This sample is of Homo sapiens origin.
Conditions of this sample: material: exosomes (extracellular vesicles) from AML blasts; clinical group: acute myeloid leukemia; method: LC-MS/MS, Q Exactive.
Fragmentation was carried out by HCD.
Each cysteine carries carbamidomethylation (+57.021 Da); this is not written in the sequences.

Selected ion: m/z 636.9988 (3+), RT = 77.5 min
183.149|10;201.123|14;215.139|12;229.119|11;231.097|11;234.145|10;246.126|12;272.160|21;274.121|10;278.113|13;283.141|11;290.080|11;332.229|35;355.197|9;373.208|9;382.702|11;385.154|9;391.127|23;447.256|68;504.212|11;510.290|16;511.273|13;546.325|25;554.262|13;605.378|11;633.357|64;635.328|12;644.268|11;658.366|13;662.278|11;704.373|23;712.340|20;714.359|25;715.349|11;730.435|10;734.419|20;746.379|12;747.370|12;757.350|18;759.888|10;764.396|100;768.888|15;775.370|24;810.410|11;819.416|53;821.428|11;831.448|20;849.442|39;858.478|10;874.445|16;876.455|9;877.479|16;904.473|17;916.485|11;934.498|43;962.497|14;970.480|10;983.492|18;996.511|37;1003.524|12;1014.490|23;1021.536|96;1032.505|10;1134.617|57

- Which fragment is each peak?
  332.229 -> y3; 447.256 -> y4; 546.325 -> y5; 633.357 -> y6; 764.396 -> y7; 382.702 -> y7++; 877.479 -> y8; 934.498 -> y9; 1021.536 -> y10; 511.273 -> y10++; 1134.617 -> y11; 704.373 -> y13++; 768.888 -> y14++; 819.416 -> y15++; 904.473 -> y17++; 272.160 -> b3; 373.208 -> b4; 662.278 -> b6; 775.370 -> b7; 1032.505 -> b10; 746.379 -> y7-H2O; 747.370 -> y7-NH3; 916.485 -> y9-H2O; 1003.524 -> y10-H2O; 759.888 -> y14-H2O++; 810.410 -> y15-H2O++; 355.197 -> b4-H2O; 644.268 -> b6-H2O; 757.350 -> b7-H2O; 1014.490 -> b10-H2O; 201.123 -> LS internal; 215.139 -> LT internal; 231.097 -> TE internal; 246.126 -> CI-CO internal; 274.121 -> CI internal; 290.080 -> EC internal; 391.127 -> TEC internal; 504.212 -> LTEC internal

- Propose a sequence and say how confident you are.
  TGLTECILSGIMSVN(deam)GKK
Conf.: 99%

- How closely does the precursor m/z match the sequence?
  We calculate m/z 636.9972, so the error is +2.6 ppm.

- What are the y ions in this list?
  y3, y4, y5, y6, y7, y8, y9, y10, y11, y13, y14, y15 and y17.

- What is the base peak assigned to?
  At m/z 764.396: y7, corresponding to the last 7 residues (MSVNGKK), charge 1+.